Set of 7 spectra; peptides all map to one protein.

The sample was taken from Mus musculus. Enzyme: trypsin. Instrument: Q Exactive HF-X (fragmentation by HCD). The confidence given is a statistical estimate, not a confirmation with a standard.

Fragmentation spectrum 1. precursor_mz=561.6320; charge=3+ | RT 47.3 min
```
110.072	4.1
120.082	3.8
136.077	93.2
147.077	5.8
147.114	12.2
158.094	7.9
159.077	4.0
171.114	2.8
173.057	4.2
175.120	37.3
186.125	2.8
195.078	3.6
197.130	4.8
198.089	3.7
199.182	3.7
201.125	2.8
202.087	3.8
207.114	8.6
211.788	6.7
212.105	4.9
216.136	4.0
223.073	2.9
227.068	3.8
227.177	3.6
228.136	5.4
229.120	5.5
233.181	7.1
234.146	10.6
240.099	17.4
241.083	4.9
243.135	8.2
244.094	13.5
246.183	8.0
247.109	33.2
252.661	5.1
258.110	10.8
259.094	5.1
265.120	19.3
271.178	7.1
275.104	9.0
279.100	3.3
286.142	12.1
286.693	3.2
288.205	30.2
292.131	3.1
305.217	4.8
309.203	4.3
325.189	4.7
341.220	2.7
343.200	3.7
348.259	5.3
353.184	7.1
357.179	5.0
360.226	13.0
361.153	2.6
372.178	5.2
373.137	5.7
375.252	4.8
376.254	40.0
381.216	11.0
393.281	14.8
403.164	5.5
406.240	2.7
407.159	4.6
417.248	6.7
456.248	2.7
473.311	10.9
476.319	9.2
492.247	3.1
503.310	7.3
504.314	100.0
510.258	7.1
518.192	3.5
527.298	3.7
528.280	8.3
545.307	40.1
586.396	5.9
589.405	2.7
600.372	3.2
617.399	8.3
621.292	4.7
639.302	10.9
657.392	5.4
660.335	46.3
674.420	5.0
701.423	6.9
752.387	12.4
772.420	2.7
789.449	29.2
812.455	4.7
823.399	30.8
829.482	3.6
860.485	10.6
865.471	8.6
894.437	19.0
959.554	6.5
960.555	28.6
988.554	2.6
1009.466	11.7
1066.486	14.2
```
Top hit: (tmtpro)-AQLGDAYDQEIR
P(correct): 0.99
Peak assignments:
| m/z | ion |
|---|---|
| 175.12 | y1 |
| 288.21 | y2 |
| 417.25 | y3 |
| 545.31 | y4 |
| 660.34 | y5 |
| 823.40 | y6 |
| 894.44 | y7 |
| 1009.47 | y8 |
| 1066.49 | y9 |
| 376.25 | b1 |
| 504.31 | b2 |
| 617.40 | b3 |
| 674.42 | b4 |
| 789.45 | b5 |
| 860.49 | b6 |
| 158.09 | y1-NH3 |
| 271.18 | y2-NH3 |
| 527.30 | y4-H2O |
| 528.28 | y4-NH3 |
| 600.37 | b3-NH3 |
| 657.39 | b4-NH3 |
| 772.42 | b5-NH3 |
| 348.26 | a1 |
| 476.32 | a2 |
| 589.41 | a3 |
| 171.11 | int. LG |
| 173.06 | int. GD |
| 240.10 | int. QE-H2O |
| 243.14 | int. EI |
| 244.09 | int. DQ |
| 258.11 | int. QE |
| 279.10 | int. YD |
| 286.14 | int. LGD |
| 357.18 | int. LGDA |
| 373.14 | int. DQE |
| 407.16 | int. YDQ |
| 136.08 | imm(Y) |
| 305.22 | whole tag |

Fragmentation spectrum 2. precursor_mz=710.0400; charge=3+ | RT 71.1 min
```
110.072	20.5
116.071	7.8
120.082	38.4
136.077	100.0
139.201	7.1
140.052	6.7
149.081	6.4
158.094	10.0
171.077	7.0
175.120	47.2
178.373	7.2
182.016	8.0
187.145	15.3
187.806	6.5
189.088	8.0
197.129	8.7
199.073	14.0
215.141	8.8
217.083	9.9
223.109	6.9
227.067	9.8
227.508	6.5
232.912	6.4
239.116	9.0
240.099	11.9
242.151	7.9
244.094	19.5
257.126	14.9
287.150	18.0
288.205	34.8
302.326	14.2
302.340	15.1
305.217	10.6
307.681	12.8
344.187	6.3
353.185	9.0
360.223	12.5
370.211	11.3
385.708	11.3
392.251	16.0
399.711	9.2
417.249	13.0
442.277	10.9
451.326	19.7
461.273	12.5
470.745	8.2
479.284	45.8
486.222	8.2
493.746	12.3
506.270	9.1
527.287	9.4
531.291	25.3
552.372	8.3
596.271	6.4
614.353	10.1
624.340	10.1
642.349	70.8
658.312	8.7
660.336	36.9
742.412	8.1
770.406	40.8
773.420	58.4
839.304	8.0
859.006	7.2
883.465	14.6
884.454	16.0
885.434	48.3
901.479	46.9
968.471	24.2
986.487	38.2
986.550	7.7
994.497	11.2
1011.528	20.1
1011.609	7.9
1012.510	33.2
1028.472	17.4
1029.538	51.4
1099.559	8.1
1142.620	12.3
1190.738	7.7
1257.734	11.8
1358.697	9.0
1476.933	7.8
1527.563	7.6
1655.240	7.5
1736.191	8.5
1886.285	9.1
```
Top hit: (tmtpro)-SSYQDTIQQLENELR
P(correct): 0.99
Peak assignments:
| m/z | ion |
|---|---|
| 175.12 | y1 |
| 288.21 | y2 |
| 417.25 | y3 |
| 531.29 | y4 |
| 660.34 | y5 |
| 773.42 | y6 |
| 901.48 | y7 |
| 1029.54 | y8 |
| 1142.62 | y9 |
| 1358.70 | y11 |
| 392.25 | b1 |
| 479.28 | b2 |
| 642.35 | b3 |
| 770.41 | b4 |
| 885.43 | b5 |
| 986.49 | b6 |
| 1099.56 | b7 |
| 158.09 | y1-NH3 |
| 883.47 | y7-H2O |
| 884.45 | y7-NH3 |
| 1011.53 | y8-H2O |
| 1012.51 | y8-NH3 |
| 506.27 | y8-H2O^2+ |
| 461.27 | b2-H2O |
| 624.34 | b3-H2O |
| 968.47 | b6-H2O |
| 614.35 | a3 |
| 742.41 | a4 |
| 187.15 | int. TI-CO |
| 189.09 | int. DT-CO |
| 197.13 | int. TI-H2O |
| 199.07 | int. DT-H2O |
| 215.14 | int. TI |
| 217.08 | int. DT |
| 242.15 | int. IQ |
| 244.09 | int. QD |
| 257.13 | int. QQ |
| 370.21 | int. IQQ |
| 486.22 | int. LENE |
| 136.08 | imm(Y) |
| 305.22 | whole tag |

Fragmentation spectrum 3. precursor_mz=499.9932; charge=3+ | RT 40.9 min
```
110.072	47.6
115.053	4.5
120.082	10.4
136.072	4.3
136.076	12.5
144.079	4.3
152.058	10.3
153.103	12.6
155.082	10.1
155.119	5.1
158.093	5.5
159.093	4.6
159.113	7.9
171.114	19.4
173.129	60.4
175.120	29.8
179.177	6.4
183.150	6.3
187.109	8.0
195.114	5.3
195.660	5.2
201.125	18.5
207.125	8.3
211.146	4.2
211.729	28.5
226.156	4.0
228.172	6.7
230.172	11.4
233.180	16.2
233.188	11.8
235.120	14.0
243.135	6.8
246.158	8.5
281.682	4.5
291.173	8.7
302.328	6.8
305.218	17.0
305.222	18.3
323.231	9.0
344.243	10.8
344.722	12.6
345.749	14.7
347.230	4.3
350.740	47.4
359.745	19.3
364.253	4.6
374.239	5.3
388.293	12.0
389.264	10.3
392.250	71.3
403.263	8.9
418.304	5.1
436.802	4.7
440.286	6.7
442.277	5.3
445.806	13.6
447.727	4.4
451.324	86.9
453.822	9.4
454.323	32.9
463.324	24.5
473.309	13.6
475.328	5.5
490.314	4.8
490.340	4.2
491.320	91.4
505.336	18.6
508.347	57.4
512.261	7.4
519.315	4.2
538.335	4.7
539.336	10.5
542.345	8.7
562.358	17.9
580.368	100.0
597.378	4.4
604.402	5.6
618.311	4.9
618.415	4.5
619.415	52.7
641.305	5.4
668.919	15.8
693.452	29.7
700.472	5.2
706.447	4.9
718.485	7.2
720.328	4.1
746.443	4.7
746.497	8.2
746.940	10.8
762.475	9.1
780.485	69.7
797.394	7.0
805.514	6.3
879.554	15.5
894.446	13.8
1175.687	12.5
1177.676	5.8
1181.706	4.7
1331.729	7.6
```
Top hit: SVK(tmtpro)VSLEK(tmtpro)
P(correct): 0.99
Peak assignments:
| m/z | ion |
|---|---|
| 451.32 | y1 |
| 580.37 | y2 |
| 693.45 | y3 |
| 347.23 | y3^2+ |
| 780.49 | y4 |
| 879.55 | y5 |
| 187.11 | b2 |
| 619.42 | b3 |
| 718.49 | b4 |
| 359.75 | b4^2+ |
| 805.51 | b5 |
| 403.26 | b5^2+ |
| 562.36 | y2-H2O |
| 281.68 | y2-H2O^2+ |
| 762.48 | y4-H2O |
| 700.47 | b4-H2O |
| 350.74 | b4-H2O^2+ |
| 159.11 | a2 |
| 305.22 | whole tag |

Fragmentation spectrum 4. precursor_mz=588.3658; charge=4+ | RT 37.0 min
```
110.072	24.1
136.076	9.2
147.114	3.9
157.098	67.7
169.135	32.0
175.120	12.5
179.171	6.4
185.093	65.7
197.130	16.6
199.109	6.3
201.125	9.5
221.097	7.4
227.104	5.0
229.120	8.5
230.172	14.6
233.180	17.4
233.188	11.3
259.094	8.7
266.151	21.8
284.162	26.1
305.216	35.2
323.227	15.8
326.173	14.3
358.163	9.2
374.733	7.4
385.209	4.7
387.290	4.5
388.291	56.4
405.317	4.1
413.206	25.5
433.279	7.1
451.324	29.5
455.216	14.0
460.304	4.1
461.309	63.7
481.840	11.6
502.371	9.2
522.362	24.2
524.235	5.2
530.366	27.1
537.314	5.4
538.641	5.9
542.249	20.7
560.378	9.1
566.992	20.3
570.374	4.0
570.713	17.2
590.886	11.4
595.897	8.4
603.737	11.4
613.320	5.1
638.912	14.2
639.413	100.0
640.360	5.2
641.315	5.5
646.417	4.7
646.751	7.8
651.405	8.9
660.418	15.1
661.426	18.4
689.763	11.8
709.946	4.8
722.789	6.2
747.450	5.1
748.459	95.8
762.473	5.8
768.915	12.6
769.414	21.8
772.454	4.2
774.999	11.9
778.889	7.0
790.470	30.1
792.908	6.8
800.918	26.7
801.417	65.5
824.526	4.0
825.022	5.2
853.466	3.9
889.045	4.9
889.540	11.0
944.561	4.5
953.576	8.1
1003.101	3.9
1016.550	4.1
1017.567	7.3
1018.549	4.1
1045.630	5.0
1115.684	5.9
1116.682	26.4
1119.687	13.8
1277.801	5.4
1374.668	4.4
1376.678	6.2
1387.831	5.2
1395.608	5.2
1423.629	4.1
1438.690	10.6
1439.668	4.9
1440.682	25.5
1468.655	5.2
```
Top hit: SPVEEVK(tmtpro)PK(tmtpro)PEAK(tmtpro)
P(correct): 0.99
Peak assignments:
| m/z | ion |
|---|---|
| 451.32 | y1 |
| 522.36 | y2 |
| 651.41 | y3 |
| 748.46 | y4 |
| 374.73 | y4^2+ |
| 590.89 | y5^2+ |
| 639.41 | y6^2+ |
| 570.71 | y7^3+ |
| 603.74 | y8^3+ |
| 646.75 | y9^3+ |
| 689.76 | y10^3+ |
| 722.79 | y11^3+ |
| 185.09 | b2 |
| 284.16 | b3 |
| 413.21 | b4 |
| 542.25 | b5 |
| 641.32 | b6 |
| 537.31 | b7^2+ |
| 266.15 | b3-H2O |
| 524.24 | b5-H2O |
| 157.10 | a2 |
| 385.21 | a4 |
| 613.32 | a6 |
| 326.17 | int. PVE |
| 358.16 | int. VEE |
| 455.22 | int. PVEE |
| 661.43 | int. EVK(tmtpro) |
| 790.47 | int. EEVK(tmtpro) |
| 305.22 | whole tag |

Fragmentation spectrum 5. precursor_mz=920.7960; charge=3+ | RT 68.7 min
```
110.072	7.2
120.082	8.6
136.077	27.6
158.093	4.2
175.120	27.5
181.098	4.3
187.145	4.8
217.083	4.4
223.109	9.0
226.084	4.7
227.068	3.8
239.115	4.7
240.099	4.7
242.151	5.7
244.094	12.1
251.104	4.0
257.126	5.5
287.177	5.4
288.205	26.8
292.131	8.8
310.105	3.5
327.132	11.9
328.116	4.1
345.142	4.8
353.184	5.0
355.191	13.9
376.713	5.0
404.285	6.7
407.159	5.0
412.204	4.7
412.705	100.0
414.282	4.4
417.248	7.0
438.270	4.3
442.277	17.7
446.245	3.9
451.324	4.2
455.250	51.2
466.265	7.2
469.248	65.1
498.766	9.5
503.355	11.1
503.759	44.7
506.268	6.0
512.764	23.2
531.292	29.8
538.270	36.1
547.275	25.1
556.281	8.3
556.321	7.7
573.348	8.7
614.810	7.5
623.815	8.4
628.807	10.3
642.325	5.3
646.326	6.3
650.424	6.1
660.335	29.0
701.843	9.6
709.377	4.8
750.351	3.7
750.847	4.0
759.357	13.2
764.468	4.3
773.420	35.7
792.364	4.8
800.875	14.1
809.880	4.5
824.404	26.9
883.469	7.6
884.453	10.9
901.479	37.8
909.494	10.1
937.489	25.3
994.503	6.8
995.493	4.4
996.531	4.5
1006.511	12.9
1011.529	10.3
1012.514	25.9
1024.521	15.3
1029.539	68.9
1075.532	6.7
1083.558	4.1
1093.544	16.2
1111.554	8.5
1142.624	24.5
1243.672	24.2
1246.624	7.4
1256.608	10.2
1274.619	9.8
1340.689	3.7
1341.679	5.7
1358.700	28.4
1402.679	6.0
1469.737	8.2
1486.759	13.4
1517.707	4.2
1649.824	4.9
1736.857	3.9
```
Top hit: (tmtpro)-HNH(ox)DLSSYQDTIQQLENELR
P(correct): 0.90
Peak assignments:
| m/z | ion |
|---|---|
| 175.12 | y1 |
| 288.21 | y2 |
| 417.25 | y3 |
| 531.29 | y4 |
| 660.34 | y5 |
| 773.42 | y6 |
| 901.48 | y7 |
| 1029.54 | y8 |
| 1142.62 | y9 |
| 1243.67 | y10 |
| 1358.70 | y11 |
| 1486.76 | y12 |
| 1649.82 | y13 |
| 1736.86 | y14 |
| 442.28 | b1 |
| 556.32 | b2 |
| 709.38 | b3 |
| 355.19 | b3^2+ |
| 824.40 | b4 |
| 412.71 | b4^2+ |
| 937.49 | b5 |
| 469.25 | b5^2+ |
| 1024.52 | b6 |
| 512.76 | b6^2+ |
| 1111.55 | b7 |
| 556.28 | b7^2+ |
| 1274.62 | b8 |
| 1402.68 | b9 |
| 701.84 | b9^2+ |
| 1517.71 | b10 |
| 759.36 | b10^2+ |
| 809.88 | b11^2+ |
| 158.09 | y1-NH3 |
| 642.33 | y5-H2O |
| 883.47 | y7-H2O |
| 884.45 | y7-NH3 |
| 1011.53 | y8-H2O |
| 1012.51 | y8-NH3 |
| 506.27 | y8-H2O^2+ |
| 1340.69 | y11-H2O |
| 1341.68 | y11-NH3 |
| 1469.74 | y12-NH3 |
| 1006.51 | b6-H2O |
| 503.76 | b6-H2O^2+ |
| 1093.54 | b7-H2O |
| 547.28 | b7-H2O^2+ |
| 1256.61 | b8-H2O |
| 628.81 | b8-H2O^2+ |
| 750.35 | b10-H2O^2+ |
| 750.85 | b10-NH3^2+ |
| 800.88 | b11-H2O^2+ |
| 414.28 | a1 |
| 909.49 | a5 |
| 996.53 | a6 |
| 1083.56 | a7 |
| 1246.62 | a8 |
| 217.08 | int. DT |
| 223.11 | int. SY-CO |
| 242.15 | int. IQ |
| 244.09 | int. QD |
| 251.10 | int. SY |
| 257.13 | int. QQ |
| 292.13 | int. YQ |
| 327.13 | int. QDT-H2O |
| 345.14 | int. QDT |
| 407.16 | int. YQD |
| 110.07 | imm(H) |
| 136.08 | imm(Y) |

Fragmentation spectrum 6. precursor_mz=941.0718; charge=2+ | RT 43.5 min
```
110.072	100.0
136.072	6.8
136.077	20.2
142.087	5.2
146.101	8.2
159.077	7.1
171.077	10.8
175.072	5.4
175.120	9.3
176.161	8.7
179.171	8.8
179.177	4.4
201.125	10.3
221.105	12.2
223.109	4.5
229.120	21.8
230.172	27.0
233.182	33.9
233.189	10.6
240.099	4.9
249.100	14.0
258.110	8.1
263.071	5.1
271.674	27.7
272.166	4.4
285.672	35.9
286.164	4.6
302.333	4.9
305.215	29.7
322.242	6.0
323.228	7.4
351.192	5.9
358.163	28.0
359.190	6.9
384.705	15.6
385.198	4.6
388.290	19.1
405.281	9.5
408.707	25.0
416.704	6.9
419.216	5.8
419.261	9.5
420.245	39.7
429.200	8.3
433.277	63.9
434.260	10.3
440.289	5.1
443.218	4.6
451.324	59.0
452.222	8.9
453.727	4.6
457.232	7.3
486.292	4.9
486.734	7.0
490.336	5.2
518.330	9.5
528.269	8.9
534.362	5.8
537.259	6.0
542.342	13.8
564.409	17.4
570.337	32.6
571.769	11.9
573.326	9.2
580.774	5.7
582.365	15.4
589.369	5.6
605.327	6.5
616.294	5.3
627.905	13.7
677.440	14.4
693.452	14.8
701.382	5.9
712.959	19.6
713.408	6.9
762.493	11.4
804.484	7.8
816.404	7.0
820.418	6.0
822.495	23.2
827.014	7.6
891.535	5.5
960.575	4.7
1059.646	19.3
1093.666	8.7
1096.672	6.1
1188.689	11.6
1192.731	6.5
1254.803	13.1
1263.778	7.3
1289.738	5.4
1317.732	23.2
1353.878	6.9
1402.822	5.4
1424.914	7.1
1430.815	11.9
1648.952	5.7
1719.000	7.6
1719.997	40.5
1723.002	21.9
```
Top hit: VEEVAVK(tmtpro)EEIK(tmtpro)
P(correct): 0.99
Peak assignments:
| m/z | ion |
|---|---|
| 451.32 | y1 |
| 564.41 | y2 |
| 693.45 | y3 |
| 822.50 | y4 |
| 1254.80 | y5 |
| 627.91 | y5^2+ |
| 1353.88 | y6 |
| 677.44 | y6^2+ |
| 1424.91 | y7 |
| 712.96 | y7^2+ |
| 762.49 | y8^2+ |
| 827.01 | y9^2+ |
| 891.54 | y10^2+ |
| 229.12 | b2 |
| 358.16 | b3 |
| 457.23 | b4 |
| 528.27 | b5 |
| 1059.65 | b7 |
| 1188.69 | b8 |
| 1317.73 | b9 |
| 1430.82 | b10 |
| 804.48 | y4-H2O |
| 201.13 | a2 |
| 1289.74 | a9 |
| 1402.82 | a10 |
| 429.20 | int. EEVA |
| 305.22 | whole tag |

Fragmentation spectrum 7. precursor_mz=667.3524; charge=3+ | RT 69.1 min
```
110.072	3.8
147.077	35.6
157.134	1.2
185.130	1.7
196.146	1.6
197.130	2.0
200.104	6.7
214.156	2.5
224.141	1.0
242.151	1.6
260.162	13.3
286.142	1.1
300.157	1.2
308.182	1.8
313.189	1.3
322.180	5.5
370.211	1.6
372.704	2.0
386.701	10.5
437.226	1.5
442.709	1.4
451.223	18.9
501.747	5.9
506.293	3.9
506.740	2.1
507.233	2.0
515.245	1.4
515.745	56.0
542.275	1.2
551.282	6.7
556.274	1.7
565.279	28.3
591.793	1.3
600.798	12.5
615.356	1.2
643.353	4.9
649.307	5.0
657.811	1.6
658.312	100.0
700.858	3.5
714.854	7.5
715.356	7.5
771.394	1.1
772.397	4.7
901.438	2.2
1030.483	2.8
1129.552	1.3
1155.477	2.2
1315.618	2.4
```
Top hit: (tmtpro)-SNHEEEVADLLAQIQ
P(correct): 0.99
Peak assignments:
| m/z | ion |
|---|---|
| 147.08 | y1 |
| 260.16 | y2 |
| 506.29 | b2 |
| 643.35 | b3 |
| 322.18 | b3^2+ |
| 772.40 | b4 |
| 386.70 | b4^2+ |
| 901.44 | b5 |
| 451.22 | b5^2+ |
| 1030.48 | b6 |
| 515.75 | b6^2+ |
| 1129.55 | b7 |
| 565.28 | b7^2+ |
| 600.80 | b8^2+ |
| 1315.62 | b9 |
| 658.31 | b9^2+ |
| 714.85 | b10^2+ |
| 771.39 | b11^2+ |
| 242.15 | y2-H2O |
| 370.21 | y3-H2O |
| 442.71 | b5-NH3^2+ |
| 506.74 | b6-H2O^2+ |
| 507.23 | b6-NH3^2+ |
| 556.27 | b7-H2O^2+ |
| 591.79 | b8-H2O^2+ |
| 649.31 | b9-H2O^2+ |
| 615.36 | a3 |
| 157.13 | int. LA-CO |
| 185.13 | int. LA |
| 200.10 | int. AQ |
| 286.14 | int. VAD |
| 300.16 | int. EVA |
| 313.19 | int. LAQ |
| 110.07 | imm(H) |
| 715.36 | b10^2+ M+1 |

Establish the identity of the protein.
Neurofilament medium polypeptide (Nefm, P08553).

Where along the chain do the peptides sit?
AQLGDAYDQEIR (142-153), SNHEEEVADLLAQIQ (234-248), HNHDLSSYQDTIQQLENELR (350-369), SSYQDTIQQLENELR (355-369), VEEVAVKEEIK (586-596), SPVEEVKPKPEAK (610-622), SVKVSLEK (685-692).

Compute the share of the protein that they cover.
9% (79 of 848 residues).